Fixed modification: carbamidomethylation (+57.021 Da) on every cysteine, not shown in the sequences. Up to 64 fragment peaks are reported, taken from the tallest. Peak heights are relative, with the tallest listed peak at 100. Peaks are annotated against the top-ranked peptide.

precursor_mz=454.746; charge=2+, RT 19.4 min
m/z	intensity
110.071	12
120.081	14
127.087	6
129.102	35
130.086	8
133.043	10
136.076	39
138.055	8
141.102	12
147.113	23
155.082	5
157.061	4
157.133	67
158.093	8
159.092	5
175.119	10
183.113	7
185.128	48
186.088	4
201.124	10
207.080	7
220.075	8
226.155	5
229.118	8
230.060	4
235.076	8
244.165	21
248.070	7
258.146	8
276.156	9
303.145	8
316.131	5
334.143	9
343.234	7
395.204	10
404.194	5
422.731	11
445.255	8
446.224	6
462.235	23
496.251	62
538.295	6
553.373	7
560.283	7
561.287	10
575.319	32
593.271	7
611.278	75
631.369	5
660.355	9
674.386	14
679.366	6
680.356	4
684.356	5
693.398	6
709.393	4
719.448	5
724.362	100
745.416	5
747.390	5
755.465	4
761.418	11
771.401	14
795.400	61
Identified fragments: 175.119 -> y1, 395.204 -> y3, 496.251 -> y4, 611.278 -> y5, 724.362 -> y6, 795.400 -> y7, 185.128 -> b2, 158.093 -> y1-NH3, 593.271 -> y5-H2O, 157.133 -> a2, 201.124 -> int. ID-CO, 229.118 -> int. ID, 136.076 -> Imm-Y
Top hit: LAIDTGYR [99%]
Modified residues: none | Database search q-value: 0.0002 | Neutral mass: 907.477 Da

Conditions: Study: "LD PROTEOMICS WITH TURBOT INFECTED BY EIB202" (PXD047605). Sample origin: Scophthalmus maximus. The sample: material: liver lipid droplets; time: 48 hours post-injection; treatment: PBS injection (control). The protein sample was treated with trypsin for digestion. Which instrument and fragmentation? Q Exactive HF and HCD.